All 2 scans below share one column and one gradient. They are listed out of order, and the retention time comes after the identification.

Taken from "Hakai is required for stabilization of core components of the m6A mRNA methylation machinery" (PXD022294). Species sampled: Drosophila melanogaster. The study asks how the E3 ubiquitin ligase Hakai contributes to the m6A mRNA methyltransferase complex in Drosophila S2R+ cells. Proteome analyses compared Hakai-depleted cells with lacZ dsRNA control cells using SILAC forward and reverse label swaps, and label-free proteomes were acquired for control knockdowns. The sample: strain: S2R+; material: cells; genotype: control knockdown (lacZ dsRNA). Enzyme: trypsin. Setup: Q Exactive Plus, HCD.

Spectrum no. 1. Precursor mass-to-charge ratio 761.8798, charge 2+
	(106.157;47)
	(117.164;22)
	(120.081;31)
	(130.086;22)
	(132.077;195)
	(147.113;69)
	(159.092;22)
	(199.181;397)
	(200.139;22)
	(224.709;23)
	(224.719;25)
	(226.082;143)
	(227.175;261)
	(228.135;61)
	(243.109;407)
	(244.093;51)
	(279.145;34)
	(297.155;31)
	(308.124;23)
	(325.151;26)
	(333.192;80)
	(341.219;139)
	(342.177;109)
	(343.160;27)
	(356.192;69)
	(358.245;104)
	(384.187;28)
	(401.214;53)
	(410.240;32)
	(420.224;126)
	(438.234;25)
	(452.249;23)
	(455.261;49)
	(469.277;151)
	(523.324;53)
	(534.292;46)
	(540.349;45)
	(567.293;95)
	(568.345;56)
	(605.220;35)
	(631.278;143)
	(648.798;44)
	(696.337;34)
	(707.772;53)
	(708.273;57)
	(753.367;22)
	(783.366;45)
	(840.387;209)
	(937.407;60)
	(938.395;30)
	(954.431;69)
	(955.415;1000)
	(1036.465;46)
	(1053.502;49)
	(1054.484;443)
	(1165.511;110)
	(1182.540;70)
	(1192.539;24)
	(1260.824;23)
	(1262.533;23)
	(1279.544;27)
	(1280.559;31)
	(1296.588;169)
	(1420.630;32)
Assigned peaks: 147.113 (y1), 333.192 (y2), 420.224 (y3), 567.293 (y4), 696.337 (y5), 783.366 (y6), 840.387 (y7), 955.415 (y8), 1054.484 (y9), 1182.540 (y10), 1296.588 (y11), 648.798 (y11 2+), 227.175 (b2), 341.219 (b3), 469.277 (b4), 568.345 (b5), 130.086 (y1-NH3), 937.407 (y8-H2O), 938.395 (y8-NH3), 1036.465 (y9-H2O), 1165.511 (y10-NH3), 452.249 (b4-NH3), 199.181 (a2), 540.349 (a5), 753.367 (p-NH3 2+), 200.139 (int LN-CO), 228.135 (int LN), 243.109 (int NQ), 342.177 (int NQV), 343.160 (int QVN(+0.98)), 356.192 (int LNQ), 455.261 (int LNQV), 120.081 (imm. F), 159.092 (imm. W)
Match: LLNQVN(+0.98)GSEFSWK (0.99)
RT: 149.3 min

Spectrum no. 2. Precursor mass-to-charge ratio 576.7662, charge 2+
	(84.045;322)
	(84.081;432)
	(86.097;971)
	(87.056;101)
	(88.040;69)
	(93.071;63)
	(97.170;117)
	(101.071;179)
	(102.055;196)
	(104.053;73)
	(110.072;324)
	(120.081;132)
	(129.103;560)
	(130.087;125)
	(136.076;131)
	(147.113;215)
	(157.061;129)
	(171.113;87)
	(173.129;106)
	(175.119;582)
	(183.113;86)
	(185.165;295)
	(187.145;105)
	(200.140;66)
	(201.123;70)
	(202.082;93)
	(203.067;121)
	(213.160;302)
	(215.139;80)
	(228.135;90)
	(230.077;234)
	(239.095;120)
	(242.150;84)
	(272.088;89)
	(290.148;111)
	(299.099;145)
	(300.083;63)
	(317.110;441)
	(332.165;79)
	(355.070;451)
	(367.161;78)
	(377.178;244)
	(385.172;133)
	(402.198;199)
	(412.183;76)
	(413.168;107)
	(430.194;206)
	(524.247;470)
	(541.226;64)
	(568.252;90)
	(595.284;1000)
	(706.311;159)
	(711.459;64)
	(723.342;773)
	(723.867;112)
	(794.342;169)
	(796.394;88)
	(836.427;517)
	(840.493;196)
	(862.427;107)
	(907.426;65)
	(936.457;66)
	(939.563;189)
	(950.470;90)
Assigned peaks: 175.119 (y1), 290.148 (y2), 377.178 (y3), 524.247 (y4), 595.284 (y5), 723.342 (y6), 836.427 (y7), 950.470 (y8), 203.067 (b2), 317.110 (b3), 430.194 (b4), 706.311 (y6-NH3), 299.099 (b3-H2O), 300.083 (b3-NH3), 412.183 (b4-H2O), 413.168 (b4-NH3), 541.226 (b5-NH3), 402.198 (a4), 568.252 (p-NH3 2+), 200.140 (int NL-CO), 202.082 (int N(+0.98)N-CO), 228.135 (int NL), 230.077 (int N(+0.98)N), 242.150 (int LQ), 84.045 (imm. Q-NH3), 86.097 (imm. L/I), 87.056 (imm. N), 88.040 (imm. D), 101.071 (imm. Q), 120.081 (imm. F)
Match: SN(+0.98)NLQAFSDR (0.98)
RT: 81.0 min